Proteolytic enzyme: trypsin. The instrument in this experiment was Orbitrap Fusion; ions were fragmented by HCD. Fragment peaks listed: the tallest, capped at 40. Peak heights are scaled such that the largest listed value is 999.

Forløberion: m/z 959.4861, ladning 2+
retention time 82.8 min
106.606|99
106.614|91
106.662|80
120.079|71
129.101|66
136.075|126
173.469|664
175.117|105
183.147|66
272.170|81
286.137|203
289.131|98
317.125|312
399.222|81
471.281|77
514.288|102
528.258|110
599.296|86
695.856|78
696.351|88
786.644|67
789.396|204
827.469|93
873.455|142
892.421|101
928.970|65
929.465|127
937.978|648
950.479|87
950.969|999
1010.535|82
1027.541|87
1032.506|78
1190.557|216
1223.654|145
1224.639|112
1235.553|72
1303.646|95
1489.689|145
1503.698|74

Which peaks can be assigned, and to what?
950.969	prec-NH3^2+
286.137	b2
873.455	y16^2+
136.075	imm Y
528.258	b4
175.117	y1
514.288	y10^2+
827.469	y8
696.351	y13^2+ iso1
1027.541	y10
950.479	prec-H2O^2+
599.296	b5
1010.535	y10-NH3
399.222	b3
272.170	y2
695.856	y13^2+

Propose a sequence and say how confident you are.
[Carbamyl]-ELIEAYEAEGIATGRPR
Conf.: strong

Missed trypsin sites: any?
Missed sites: 0.

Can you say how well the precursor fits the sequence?
The calculated m/z is 959.4869, so the error is -0.8 ppm.

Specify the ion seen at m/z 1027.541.
You are looking at y10 at m/z 1027.541, which corresponds to the last 10 residues (AEGIATGRPR), charge 1+.